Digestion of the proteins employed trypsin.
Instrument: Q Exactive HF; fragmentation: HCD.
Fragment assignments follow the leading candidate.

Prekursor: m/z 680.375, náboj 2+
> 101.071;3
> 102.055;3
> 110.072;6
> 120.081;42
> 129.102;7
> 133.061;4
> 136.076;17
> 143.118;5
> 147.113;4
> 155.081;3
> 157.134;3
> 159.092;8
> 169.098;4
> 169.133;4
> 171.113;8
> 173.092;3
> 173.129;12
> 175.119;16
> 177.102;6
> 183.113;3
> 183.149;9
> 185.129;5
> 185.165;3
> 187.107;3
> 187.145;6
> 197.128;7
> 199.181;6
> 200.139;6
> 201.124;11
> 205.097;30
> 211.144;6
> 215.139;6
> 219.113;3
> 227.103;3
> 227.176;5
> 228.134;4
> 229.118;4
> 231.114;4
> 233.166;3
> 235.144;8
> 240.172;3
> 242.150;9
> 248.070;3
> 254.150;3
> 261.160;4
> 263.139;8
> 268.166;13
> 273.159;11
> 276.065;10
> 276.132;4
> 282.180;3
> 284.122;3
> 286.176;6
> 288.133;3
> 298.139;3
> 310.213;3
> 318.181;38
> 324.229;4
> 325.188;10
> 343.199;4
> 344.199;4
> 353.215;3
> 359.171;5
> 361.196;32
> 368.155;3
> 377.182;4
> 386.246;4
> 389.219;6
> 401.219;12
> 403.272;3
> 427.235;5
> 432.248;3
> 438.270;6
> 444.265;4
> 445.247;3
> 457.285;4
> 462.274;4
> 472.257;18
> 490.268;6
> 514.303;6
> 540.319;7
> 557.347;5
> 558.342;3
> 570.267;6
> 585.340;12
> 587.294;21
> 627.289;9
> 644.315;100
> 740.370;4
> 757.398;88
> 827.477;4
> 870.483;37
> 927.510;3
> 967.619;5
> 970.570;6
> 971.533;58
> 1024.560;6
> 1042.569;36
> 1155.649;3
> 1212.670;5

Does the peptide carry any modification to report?
No modification to report.

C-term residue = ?
R (arginine).

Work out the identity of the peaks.
y1 175.119, y2 361.196, y4 587.294, y5 644.315, y6 757.398, y7 870.483, y8 971.533, y9 1042.569, y10 1155.649, y11 1212.670, b2 205.097, b3 318.181, b4 389.219, b5 490.268, y4-NH3 570.267, y5-NH3 627.289, y6-NH3 740.370, y7-NH3^2 427.235, y9-H2O 1024.560, b5-H2O 472.257, b6-H2O 585.340, a2 177.102, a5 462.274, internal GL-CO 143.118, internal GP 155.081, internal LA-CO 157.134, internal GL 171.113, internal AT 173.092, internal LA 185.129, internal TI-CO 187.145, internal TI-H2O 197.128, internal IL-CO 199.181, internal TI 215.139, internal PE 227.103, internal IL 227.176, internal GLA 242.150, internal LGP 268.166, internal GPE 284.122, internal LAT 286.176, internal GLAT 343.199, E immonium 102.055, F immonium 120.081, W immonium 159.092

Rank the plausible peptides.
FGLATILGPEWR (confidence 99%)

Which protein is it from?
Elongation factor 1-gamma 2 (TEF4, P36008), residues 168 to 179.